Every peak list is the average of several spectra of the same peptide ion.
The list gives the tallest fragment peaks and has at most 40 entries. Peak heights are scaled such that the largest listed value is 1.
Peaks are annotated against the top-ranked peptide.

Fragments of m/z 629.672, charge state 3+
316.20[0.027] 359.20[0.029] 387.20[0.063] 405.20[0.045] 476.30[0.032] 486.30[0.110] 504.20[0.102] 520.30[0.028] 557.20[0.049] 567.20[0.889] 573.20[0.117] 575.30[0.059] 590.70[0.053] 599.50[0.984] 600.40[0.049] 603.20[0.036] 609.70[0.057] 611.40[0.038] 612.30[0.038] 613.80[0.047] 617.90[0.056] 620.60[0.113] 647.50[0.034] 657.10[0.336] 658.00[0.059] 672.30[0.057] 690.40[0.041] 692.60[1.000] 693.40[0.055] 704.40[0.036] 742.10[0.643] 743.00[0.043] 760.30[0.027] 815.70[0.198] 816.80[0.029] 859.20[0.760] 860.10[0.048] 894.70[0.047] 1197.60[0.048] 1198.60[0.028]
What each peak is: {"y6": 760.30, "y11": 1197.60, "y11++": 599.50, "y12++": 657.10, "y13++": 692.60, "y14++": 742.10, "y15++": 815.70, "y16+++": 573.20, "y17++": 894.70, "b4": 405.20, "b5": 504.20, "b6": 575.30, "b7": 690.40, "b13++": 620.60, "b4-H2O": 387.20, "b5-H2O": 486.30, "b6-H2O": 557.20, "b7-H2O": 672.30, "y16++ or y7": 859.20, "y11 isotope": 1198.60}
Proposed peptide: VASFVADPPGSVLYSHIK 0.99
Share of listed intensity explained: 74%
Protein: Cysteine synthase 1 (cys11, O59701)
Protein positions: 210-227
Order taken from the database: P8-V12, Y14-K18

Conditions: The sample was taken from Schizosaccharomyces pombe. Fragmentation | CID. Fragments were measured at unit resolution, so match them within 0.5 m/z.